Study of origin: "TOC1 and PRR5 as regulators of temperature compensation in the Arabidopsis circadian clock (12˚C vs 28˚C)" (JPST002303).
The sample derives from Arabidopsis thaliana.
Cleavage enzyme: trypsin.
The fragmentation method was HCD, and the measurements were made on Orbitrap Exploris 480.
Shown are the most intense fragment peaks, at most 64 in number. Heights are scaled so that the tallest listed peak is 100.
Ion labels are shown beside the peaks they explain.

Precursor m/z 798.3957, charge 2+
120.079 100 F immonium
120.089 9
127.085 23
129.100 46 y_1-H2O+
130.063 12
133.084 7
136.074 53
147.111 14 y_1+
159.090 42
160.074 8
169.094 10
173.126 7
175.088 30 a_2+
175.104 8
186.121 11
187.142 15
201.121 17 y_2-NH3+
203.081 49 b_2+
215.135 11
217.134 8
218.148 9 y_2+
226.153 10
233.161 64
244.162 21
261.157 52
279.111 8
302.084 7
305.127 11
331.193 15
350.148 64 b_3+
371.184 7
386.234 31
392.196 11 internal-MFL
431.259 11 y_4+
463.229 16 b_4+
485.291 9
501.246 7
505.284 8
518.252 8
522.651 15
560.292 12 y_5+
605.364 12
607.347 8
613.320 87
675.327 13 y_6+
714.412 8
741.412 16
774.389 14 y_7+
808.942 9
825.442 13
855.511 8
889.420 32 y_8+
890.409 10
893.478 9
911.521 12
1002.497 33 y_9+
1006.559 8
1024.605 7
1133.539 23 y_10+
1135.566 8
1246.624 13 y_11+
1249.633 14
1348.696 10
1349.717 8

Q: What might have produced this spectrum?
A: AMFLMIDVDENVAK
ID confidence: 0.99